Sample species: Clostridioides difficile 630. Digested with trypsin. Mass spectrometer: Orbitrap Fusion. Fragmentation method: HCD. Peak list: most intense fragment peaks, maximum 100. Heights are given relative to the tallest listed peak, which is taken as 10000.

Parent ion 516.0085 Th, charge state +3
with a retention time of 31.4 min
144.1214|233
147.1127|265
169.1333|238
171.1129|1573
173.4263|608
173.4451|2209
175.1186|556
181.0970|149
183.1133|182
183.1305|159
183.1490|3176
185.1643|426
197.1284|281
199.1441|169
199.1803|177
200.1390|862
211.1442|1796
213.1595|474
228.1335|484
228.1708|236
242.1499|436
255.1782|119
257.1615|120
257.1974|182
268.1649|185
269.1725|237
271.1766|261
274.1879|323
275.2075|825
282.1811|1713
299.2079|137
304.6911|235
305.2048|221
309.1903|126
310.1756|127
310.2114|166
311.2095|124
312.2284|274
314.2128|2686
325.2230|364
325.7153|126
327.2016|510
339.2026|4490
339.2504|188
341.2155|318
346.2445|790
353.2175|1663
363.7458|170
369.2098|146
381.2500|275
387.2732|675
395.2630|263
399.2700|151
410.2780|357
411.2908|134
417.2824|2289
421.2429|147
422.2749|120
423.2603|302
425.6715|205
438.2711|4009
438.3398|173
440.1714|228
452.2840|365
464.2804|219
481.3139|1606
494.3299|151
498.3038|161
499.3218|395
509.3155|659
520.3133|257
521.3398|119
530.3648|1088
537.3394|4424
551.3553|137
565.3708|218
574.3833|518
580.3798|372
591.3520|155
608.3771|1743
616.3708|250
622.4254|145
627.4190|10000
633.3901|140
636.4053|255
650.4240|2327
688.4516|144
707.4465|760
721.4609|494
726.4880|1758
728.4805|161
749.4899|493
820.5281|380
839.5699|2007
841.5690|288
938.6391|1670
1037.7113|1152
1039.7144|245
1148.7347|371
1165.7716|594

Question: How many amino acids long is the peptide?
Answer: Its length is 15 residues.

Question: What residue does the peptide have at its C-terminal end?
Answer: K, lysine.

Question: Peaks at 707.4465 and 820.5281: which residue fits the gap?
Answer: Gap 113.0816: leucine or isoleucine (L/I), residue mass 113.0841.

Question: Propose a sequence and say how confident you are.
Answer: VAPIQVVIVPIAAKK, probability 0.99

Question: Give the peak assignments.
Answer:
627.4190	y6
339.2026	internal-PIQ
537.3394	internal-PIQVV
438.2711	internal-PIQV
183.1490	internal-PI-CO
314.2128	y6^2+
650.4240	internal-PIQVVI
417.2824	y4
839.5699	y8
211.1442	internal-PI
726.4880	y7
608.3771	b6
282.1811	internal-API
938.6391	y9
353.2175	internal-PIAA
481.3139	internal-PIAAK
171.1129	b2
1037.7113	y10
530.3648	y5
200.1390	internal-AK
275.2075	y2
346.2445	y3
707.4465	b7
1165.7716	y11
327.2016	internal-QVV
228.1335	internal-QV
213.1595	internal-VI
242.1499	internal-IQ
185.1643	internal-VI-CO
820.5281	b8
580.3798	a6
1148.7347	y11-NH3
341.2155	internal-IQV
197.1284	internal-VP
381.2500	b4
312.2284	internal-VVI
147.1127	y1
271.1766	internal-AAK
169.1333	internal-VP-CO
268.1649	b3
257.1974	y2-H2O
363.7458	y7^2+
199.1441	internal-VV
310.2114	internal-IVP
591.3520	b6-NH3
399.2700	y4-H2O
688.4516	y13^2+

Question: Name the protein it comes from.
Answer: Proline--tRNA ligase 2 (proS2, Q18CD7), residues 290 to 304.

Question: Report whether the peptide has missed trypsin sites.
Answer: Number missed: 1, directly after K14.